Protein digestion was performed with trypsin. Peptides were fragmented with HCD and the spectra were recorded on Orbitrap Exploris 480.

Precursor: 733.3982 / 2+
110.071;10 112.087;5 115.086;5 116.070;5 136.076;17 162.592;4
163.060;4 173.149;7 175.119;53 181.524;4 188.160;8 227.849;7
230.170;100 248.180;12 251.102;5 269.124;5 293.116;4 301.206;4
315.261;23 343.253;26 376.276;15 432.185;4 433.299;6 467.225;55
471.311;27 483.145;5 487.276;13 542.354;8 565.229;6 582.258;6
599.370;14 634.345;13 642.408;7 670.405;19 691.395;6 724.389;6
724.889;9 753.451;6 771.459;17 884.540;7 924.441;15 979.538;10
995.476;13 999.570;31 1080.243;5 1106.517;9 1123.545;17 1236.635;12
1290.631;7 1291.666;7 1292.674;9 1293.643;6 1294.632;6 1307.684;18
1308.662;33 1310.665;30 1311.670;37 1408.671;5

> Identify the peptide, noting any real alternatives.
(+229.16)-LQAGATLDYER
Conf.: 0.99

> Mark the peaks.
112.087	imm R-NH3
136.076	imm Y
175.119	y1
230.170	tag ion
293.116	YE internal
315.261	a1
343.253	b1
467.225	y3
471.311	b2
542.354	b3
565.229	y4-NH3
582.258	y4
599.370	b4
670.405	b5
724.389	parent-H2O²⁺
724.889	parent-NH3²⁺
753.451	b6-H2O
771.459	b6
884.540	b7
924.441	y8
995.476	y9
999.570	b8
1106.517	y10-NH3
1123.545	y10
1291.666	b10
1292.674	b10 M+1

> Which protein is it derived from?
Cadherin-related family member 1 (CDHR1, Q96JP9), residues 192 to 202.

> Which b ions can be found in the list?
b1, b2, b3, b4, b5, b6, b7, b8 and b10.

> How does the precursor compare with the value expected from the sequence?
The calculated m/z is 733.3961, so the error is +2.9 ppm.

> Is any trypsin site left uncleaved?
No missed sites.